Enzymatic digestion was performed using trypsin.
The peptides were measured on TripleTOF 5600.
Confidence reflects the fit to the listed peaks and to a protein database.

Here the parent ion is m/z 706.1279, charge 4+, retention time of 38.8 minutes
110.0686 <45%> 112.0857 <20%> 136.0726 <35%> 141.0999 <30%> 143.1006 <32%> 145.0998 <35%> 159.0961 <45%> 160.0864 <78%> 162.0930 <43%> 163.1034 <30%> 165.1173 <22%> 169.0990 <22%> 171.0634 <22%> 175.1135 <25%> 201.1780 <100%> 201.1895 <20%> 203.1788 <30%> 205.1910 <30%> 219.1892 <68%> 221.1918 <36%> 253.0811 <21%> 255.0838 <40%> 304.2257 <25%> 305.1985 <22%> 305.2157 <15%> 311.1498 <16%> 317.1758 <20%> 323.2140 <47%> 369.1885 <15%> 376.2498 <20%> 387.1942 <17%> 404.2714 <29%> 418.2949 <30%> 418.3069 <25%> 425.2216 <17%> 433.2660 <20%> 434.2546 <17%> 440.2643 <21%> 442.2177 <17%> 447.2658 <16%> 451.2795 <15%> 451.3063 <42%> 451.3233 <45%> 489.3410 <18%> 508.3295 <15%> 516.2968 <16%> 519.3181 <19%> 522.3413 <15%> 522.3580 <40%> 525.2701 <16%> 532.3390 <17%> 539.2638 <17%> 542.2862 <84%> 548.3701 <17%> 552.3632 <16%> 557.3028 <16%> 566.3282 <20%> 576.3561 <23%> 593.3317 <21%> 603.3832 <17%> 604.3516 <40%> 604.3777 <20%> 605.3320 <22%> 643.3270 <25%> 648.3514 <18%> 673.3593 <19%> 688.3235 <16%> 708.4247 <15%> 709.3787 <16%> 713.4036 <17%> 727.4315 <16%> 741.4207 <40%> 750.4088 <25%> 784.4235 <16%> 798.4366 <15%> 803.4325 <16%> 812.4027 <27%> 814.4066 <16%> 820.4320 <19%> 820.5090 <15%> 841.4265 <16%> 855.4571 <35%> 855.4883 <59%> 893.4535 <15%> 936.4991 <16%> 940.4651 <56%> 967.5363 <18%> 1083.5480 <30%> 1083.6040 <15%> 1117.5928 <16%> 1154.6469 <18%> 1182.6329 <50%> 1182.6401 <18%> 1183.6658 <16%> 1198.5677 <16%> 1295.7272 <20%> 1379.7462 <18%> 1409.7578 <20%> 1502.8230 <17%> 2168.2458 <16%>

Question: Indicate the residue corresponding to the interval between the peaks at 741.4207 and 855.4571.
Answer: Gap: 114.0364 | Match: asparagine (N) | Residue mass: 114.0429

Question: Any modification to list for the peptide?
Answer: Yes. To be listed: an iTRAQ 8-plex tag on the N-terminus and an iTRAQ 8-plex tag on K20.

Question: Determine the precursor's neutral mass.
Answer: First m/z − 1.00728, then × 4: 2820.482 Da.

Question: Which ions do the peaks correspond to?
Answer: 451.3233: y1 +K[iTRAQ8plex]; 440.2643: y5^2; 1154.6469: y7 +QF; 820.4320: y12^2; 418.2949: b1 +[iTRAQ8plex]-L; 604.3516: b3 +GE; 741.4207: b4 +H; 855.4571: b5 +N; 542.2862: b7^2 +ID; 1182.6401: b8 +V; 1295.7272: b9 +L; 576.3561: a3; 110.0686: imm(H); 305.2157: tag ion

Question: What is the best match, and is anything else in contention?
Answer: [iTRAQ8plex]-LGEHNIDVLEGGEQFIDAEK[iTRAQ8plex] (prob. 95%)

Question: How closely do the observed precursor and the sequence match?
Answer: Taking 706.1262 as the calculated m/z, the error equals +2.5 ppm.

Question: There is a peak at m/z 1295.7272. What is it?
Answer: The ion b9 gives the peak at m/z 1295.7272; it corresponds to the first 9 residues (LGEHNIDVL), charge 1+.